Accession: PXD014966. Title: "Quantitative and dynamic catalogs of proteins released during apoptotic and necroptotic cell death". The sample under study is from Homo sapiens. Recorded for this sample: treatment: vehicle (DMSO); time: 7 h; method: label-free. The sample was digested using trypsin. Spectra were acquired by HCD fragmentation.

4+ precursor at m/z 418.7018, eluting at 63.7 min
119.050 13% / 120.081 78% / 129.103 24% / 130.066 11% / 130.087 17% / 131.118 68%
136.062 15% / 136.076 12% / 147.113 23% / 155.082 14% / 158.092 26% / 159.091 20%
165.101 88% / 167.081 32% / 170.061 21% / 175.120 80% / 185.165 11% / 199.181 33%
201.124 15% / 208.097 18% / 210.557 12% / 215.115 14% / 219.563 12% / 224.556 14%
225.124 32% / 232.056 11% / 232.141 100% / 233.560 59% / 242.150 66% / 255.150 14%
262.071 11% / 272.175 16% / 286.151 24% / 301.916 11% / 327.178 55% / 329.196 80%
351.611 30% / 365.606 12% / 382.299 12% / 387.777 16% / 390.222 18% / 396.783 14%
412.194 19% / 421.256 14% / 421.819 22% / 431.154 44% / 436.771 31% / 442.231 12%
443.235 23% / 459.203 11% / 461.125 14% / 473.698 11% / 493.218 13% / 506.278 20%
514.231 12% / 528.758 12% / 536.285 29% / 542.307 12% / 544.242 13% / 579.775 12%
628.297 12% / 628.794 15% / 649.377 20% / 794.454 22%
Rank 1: unknown
Observed mass: 1670.778 Da